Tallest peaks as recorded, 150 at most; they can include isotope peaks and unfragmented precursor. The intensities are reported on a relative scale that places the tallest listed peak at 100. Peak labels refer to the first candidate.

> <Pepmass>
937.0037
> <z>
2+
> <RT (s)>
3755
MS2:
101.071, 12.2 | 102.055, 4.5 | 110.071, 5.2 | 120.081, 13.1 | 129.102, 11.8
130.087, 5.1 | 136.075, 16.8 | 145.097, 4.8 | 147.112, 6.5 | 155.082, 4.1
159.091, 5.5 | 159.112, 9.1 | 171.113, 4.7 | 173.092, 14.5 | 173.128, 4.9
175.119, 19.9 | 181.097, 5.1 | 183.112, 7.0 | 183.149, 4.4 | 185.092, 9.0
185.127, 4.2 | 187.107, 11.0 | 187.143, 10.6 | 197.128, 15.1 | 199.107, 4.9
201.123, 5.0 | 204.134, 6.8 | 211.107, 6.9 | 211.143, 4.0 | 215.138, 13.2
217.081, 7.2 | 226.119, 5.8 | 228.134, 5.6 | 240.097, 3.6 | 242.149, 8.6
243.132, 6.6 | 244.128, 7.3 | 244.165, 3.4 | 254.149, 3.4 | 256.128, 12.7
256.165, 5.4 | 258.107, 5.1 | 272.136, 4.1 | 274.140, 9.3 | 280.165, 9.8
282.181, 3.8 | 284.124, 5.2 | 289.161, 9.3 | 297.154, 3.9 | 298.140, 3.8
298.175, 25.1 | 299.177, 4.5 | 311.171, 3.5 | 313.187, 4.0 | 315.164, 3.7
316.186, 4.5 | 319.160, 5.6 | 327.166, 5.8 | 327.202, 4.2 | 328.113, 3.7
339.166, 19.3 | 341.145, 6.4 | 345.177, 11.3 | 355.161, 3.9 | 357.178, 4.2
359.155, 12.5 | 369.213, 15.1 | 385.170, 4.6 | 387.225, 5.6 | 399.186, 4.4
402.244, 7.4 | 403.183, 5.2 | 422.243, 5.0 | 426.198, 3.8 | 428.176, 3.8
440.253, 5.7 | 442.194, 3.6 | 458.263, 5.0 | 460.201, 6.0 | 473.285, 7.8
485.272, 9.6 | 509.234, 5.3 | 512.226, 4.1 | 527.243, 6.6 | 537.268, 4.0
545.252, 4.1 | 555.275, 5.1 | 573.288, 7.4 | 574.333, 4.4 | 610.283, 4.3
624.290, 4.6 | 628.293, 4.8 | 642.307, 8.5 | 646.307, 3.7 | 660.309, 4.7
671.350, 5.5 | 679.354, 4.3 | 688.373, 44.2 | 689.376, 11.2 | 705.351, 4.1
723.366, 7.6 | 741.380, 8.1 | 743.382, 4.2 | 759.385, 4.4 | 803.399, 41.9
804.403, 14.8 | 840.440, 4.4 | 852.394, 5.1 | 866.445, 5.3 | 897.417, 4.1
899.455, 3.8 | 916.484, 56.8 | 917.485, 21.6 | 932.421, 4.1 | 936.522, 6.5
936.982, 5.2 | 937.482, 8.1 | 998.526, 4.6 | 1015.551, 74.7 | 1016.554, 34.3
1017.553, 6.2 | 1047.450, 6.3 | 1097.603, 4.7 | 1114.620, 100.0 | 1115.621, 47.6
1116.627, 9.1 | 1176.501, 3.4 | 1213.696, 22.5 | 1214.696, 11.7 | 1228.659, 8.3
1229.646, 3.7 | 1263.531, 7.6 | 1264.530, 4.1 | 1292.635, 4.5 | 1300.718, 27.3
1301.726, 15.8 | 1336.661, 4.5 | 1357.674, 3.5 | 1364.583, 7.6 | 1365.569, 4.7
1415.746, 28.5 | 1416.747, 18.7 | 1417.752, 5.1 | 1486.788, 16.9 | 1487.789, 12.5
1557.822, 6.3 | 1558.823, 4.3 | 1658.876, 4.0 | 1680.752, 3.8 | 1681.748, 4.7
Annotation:
mz,ion
175.12,y1
289.16,y2
402.24,y3
473.29,y4
574.33,y5
688.37,y6
803.40,y7
916.48,y8
1015.55,y9
1114.62,y10
1213.70,y11
1300.72,y12
1415.75,y13
1486.79,y14
1557.82,y15
1658.88,y16
215.14,b2
316.19,b3
387.23,b4
458.26,b5
573.29,b6
759.39,b8
272.14,y2-NH3
671.35,y6-NH3
899.46,y8-NH3
998.53,y9-NH3
1097.60,y10-NH3
197.13,b2-H2O
298.18,b3-H2O
369.21,b4-H2O
440.25,b5-H2O
555.28,b6-H2O
642.31,b7-H2O
741.38,b8-H2O
840.44,b9-H2O
187.14,a2
145.10,int. TA-CO
155.08,int. TA-H2O
159.11,int. SV-CO
173.09,int. TA
185.13,int. AL
187.11,int. SV
226.12,int. TAA-H2O
228.13,int. LN
244.13,int. TAA
256.13,int. TTA-H2O
258.11,int. AAD
274.14,int. TTA
345.18,int. TTAA
359.16,int. TAAD
299.18,b3-H2O M+1
689.38,y6 M+1
804.40,y7 M+1
917.49,y8 M+1
1016.55,y9 M+1
1017.55,y9 M+2
1115.62,y10 M+1
1116.63,y10 M+2
1214.70,y11 M+1
1301.73,y12 M+1
1416.75,y13 M+1
1417.75,y13 M+2
1487.79,y14 M+1
1558.82,y15 M+1
Top hit: LTTAADSVVVLDNTALNR (confidence 0.99)
Modifications: none; Elemental formula: C79H137N23O29; Theoretical neutral mass: 1871.9953 Da; Share of listed intensity explained: 66%; Bond coverage: 16 of 17; Precursor neutral mass: 1871.993 Da

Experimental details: Species of origin: Drosophila melanogaster. Cleaved with trypsin. Instrument: Q Exactive, HCD.